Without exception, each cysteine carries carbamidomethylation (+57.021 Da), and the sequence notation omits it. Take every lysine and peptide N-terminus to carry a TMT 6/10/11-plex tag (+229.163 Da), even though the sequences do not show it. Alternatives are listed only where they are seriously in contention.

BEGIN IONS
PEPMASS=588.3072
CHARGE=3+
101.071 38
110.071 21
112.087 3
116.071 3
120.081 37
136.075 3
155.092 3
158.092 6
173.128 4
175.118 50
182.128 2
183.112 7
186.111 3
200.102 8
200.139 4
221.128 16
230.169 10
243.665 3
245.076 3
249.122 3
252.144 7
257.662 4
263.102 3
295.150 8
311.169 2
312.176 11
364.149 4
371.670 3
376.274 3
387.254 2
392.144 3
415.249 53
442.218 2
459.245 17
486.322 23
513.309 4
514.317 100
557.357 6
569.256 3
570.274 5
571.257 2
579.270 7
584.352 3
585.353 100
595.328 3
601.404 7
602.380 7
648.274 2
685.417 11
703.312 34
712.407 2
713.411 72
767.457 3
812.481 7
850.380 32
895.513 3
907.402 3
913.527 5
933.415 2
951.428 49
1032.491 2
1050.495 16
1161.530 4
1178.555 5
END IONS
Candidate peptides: {"ANVAQVTFDEFHR": "firm, 99%"}
Modified residues: only the fixed ones; Calculated mass: 1761.9001 Da; Intensity explained: 89%; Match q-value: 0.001; From protein: Major vault protein (NEMVEDRAFT_v1g238247, A7RH80)
Matched peaks:
m/z 101.071: Imm-Q
m/z 110.071: Imm-H
m/z 112.087: Imm-R-17
m/z 120.081: Imm-F
m/z 158.092: y1-17
m/z 175.118: y1
m/z 200.102: internal AQ
m/z 221.128: internal TF-28
m/z 230.169: intact tag
m/z 245.076: internal DE
m/z 249.122: internal TF
m/z 263.102: internal FD
m/z 295.150: y2-17
m/z 312.176: y2
m/z 364.149: internal TFD
m/z 387.254: a2
m/z 392.144: internal FDE
m/z 415.249: b2
m/z 442.218: y3-17
m/z 459.245: y3
m/z 486.322: a3
m/z 514.317: b3
m/z 557.357: a4
m/z 570.274: y4-18
m/z 571.257: y4-17
m/z 585.353: b4
m/z 685.417: a5
m/z 703.312: y5
m/z 713.411: b5
m/z 812.481: b6
m/z 850.380: y6
m/z 895.513: b7-18
m/z 913.527: b7
m/z 933.415: y7-18
m/z 951.428: y7
m/z 1032.491: y8-18
m/z 1050.495: y8
m/z 1161.530: y9-17
m/z 1178.555: y9

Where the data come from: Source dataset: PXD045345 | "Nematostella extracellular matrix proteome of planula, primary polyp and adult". Organism: Nematostella vectensis. Conditions of this sample: material: decellularized mesoglea (extracellular matrix). Proteolysis: trypsin. Analysis was carried out on Q Exactive.